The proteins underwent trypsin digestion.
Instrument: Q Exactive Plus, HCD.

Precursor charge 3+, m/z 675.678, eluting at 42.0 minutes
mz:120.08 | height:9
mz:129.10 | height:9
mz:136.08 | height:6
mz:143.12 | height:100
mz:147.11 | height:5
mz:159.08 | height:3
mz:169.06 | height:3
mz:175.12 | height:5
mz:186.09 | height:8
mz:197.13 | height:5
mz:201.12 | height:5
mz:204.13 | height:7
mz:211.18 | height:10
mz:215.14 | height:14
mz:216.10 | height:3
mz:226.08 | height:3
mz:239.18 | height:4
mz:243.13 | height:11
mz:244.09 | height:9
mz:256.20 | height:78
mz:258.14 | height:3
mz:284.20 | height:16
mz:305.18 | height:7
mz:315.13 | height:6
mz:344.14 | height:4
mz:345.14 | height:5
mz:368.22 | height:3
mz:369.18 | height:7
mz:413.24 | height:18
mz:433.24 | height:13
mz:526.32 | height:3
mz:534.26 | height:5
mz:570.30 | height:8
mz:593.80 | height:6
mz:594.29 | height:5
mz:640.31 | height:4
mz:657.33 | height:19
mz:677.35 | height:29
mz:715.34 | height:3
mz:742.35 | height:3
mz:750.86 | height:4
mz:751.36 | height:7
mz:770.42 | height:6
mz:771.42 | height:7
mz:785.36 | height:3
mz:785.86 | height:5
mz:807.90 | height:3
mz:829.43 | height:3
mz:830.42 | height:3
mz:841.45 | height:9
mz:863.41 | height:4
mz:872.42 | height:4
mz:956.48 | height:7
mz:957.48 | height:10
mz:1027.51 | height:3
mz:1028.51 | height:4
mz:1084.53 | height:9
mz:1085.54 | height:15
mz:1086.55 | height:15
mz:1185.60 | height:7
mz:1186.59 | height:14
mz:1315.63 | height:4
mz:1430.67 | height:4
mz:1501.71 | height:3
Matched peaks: 143.12 is a1; 256.20 is a2; 657.33 is y7; 413.24 is b3; 284.20 is b2; 215.14 is internal IE-CO; 433.24 is y5; 243.13 is internal IE; 841.45 is y9; 244.09 is internal NE; 129.10 is y1-H2O; 1084.53 is y12; 570.30 is y6; 186.09 is internal AN; 956.48 is y10; 1185.60 is y13; 305.18 is y3; 204.13 is y2; 315.13 is internal ANE; 770.42 is y8; 534.26 is y12-NH3++; 201.12 is internal IS; 147.11 is y1; 345.14 is internal NET; 640.31 is y7-NH3; 226.08 is internal NE-H2O; 216.10 is internal NE-CO; 526.32 is b4; 159.08 is internal TG; 1027.51 is y11
Match: (cam)-LIEIANETGADAISHGATGK
P(correct): 75%
Lower-ranked matches: something else - 25%
Observed mass: 2024.012 Da